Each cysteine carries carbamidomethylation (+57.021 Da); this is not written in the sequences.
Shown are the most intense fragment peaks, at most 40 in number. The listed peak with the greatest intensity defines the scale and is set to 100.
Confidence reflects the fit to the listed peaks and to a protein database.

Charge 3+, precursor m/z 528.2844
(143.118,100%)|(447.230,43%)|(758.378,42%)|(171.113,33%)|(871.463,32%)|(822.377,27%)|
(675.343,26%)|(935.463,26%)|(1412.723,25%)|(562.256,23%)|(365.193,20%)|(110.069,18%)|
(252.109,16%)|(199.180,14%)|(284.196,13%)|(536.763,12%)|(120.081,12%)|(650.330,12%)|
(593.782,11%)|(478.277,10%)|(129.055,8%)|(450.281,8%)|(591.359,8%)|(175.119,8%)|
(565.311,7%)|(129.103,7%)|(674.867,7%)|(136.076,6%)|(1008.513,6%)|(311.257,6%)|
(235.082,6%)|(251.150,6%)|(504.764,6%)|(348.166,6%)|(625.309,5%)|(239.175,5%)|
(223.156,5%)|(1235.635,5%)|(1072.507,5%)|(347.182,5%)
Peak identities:
* 175.119 = y_1 +R
* 447.230 = y_4 +SQG
* 562.256 = y_5 +D
* 675.343 = y_6 +I
* 822.377 = y_7 +M[Oxidation]
* 935.463 = y_8 +L
* 1072.507 = y_9 +H
* 536.763 = y_9 2+
* 593.782 = y_10 2+ +N
* 650.330 = y_11 2+ +L
* 1412.723 = y_12 +L
* 171.113 = b_2 +GL
* 284.196 = b_3 +L
* 758.378 = y_7-CH4SO
* 871.463 = y_8-CH4SO
* 504.764 = y_9-CH4SO 2+
* 143.118 = a_2
* 223.156 = int(HL-CO)
* 251.150 = int(HL)
* 252.109 = int(NH)
* 365.193 = int(LNH)
* 478.277 = int(LLNH)
* 110.069 = immonium H
Top candidate: GLLLNHLM[Oxidation]IDSQGR
Probability correct: 99%
Runners-up: none
Monoisotopic mass: 1581.8297 Da
Error: +1.0 ppm
Explained intensity: 81%
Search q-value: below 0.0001
From protein: Condensin complex subunit 2 (SMACR_00613, A0A8S8ZHB1)
Taxon: Sordaria macrospora
Measured neutral mass: 1581.831 Da

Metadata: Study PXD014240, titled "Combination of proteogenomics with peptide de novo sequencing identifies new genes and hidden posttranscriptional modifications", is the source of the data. The sample was sourced from Sordaria macrospora. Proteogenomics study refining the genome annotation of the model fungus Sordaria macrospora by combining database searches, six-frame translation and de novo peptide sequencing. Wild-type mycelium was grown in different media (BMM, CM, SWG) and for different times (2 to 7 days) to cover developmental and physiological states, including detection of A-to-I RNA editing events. Conditions of this sample: strain: R19027 (wild type); genotype: wild type; genome: PRJNA391581; material: mycelium; time: 7 days; medium: BMM liquid medium; method: trypsin digestion, pH 8. enzyme=trypsin.